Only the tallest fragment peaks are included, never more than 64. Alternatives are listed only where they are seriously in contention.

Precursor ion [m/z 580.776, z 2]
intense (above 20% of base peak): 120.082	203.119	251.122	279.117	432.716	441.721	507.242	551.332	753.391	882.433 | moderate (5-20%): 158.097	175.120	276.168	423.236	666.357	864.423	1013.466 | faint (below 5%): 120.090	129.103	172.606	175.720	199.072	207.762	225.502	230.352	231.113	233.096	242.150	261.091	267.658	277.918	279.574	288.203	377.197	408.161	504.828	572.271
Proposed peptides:
  FMESDKFTR [99%]
Modified residues: none | Chemical formula: C51H77N13O16S | Explained intensity: 79% | Bonds covered: 8 of 8 | Source protein: G protein-coupled receptor kinase 3 (GRK3, P35626) | Protein positions: 165-173 | Organism: Homo sapiens | Measured neutral mass: 1159.537 Da
Explained peaks: 175.120 (y1 +R), 276.168 (y2 +T), 423.236 (y3 +F), 551.332 (y4 +K), 666.357 (y5 +D), 753.391 (y6 +S), 377.197 (y6 2+), 882.433 (y7 +E), 441.721 (y7 2+), 507.242 (y8 2+ +M), 279.117 (b2 +FM), 408.161 (b3 +E), 267.658 (y4-NH3 2+), 864.423 (y7-H2O), 432.716 (y7-H2O 2+), 251.122 (a2), 233.096 (internal ME-CO), 261.091 (internal ME), 120.082 (imm. F)

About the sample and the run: Source species: Homo sapiens. Peptides were produced with trypsin as the protease. The experiment used HCD for fragmentation.